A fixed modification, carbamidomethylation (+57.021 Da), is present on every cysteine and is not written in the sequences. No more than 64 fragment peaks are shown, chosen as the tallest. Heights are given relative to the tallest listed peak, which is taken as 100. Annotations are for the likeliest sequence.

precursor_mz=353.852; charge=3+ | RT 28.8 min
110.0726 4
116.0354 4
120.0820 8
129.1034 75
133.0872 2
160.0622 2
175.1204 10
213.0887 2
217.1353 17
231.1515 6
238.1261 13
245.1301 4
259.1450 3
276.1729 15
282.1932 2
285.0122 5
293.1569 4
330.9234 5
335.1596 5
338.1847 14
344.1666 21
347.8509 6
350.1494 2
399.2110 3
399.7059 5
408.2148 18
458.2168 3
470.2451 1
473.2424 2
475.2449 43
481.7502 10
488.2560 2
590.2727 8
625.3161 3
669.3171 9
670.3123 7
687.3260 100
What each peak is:
ion	m/z
y1	175.12
y2	338.18
y3	475.24
y3^2	238.13
y4	590.27
y5	687.33
y5^2	344.17
y6^2	408.21
y7^2	481.75
b2	245.13
b5^2	293.16
y3-17	458.22
y5-18	669.32
y5-18^2	335.16
y6-18^2	399.21
y6-17^2	399.71
a2	217.14
prec-18^3	347.85
internal PD	213.09
internal FK	276.17
internal PDH	350.15
internal FKPD	488.26
imm H	110.07
imm F	120.08
Best match: PFKPDHYR (99%)
Elemental formula: C50H70N14O12
Calculated mass: 1058.5298 Da
Matched intensity: 73%
Cleavages seen: 7 of 7

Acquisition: The sample was taken from Homo sapiens. Method used for fragmentation: HCD.